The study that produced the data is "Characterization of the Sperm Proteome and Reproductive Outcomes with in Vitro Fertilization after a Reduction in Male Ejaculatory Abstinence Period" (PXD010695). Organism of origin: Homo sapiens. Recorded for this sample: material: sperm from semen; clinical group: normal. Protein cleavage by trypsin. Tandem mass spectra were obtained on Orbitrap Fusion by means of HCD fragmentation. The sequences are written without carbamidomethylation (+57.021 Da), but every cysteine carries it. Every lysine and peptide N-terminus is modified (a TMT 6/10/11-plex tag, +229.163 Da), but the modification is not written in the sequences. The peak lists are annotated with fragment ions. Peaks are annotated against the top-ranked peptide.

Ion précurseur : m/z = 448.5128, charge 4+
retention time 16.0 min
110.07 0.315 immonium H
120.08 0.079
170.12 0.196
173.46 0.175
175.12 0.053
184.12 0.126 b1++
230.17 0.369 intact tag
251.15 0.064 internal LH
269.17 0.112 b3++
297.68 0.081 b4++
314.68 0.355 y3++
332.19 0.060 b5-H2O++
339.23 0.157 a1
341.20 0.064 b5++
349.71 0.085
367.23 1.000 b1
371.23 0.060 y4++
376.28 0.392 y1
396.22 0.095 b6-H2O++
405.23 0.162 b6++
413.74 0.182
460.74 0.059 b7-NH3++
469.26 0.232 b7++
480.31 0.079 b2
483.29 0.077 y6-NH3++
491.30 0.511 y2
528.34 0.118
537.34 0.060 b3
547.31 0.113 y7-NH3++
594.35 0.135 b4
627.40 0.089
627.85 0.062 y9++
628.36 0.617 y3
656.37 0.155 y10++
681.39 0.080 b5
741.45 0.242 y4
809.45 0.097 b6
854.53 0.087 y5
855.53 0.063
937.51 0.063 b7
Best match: HLGGSQQLLHN(deam)K - 99%
Modified residues: deamidation on N11
Elemental formula: C73[13C]8H133N21[15N]2O22
Calculated mass: 1790.0205 Da
Precursor error: +0.9 ppm
Intensity explained: 85%
Backbone bonds with an ion: 11 of 11
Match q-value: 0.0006
Source protein: Semenogelin-1 (SEMG1, P04279)
Protein positions: 99-110
Protein's organism: Homo sapiens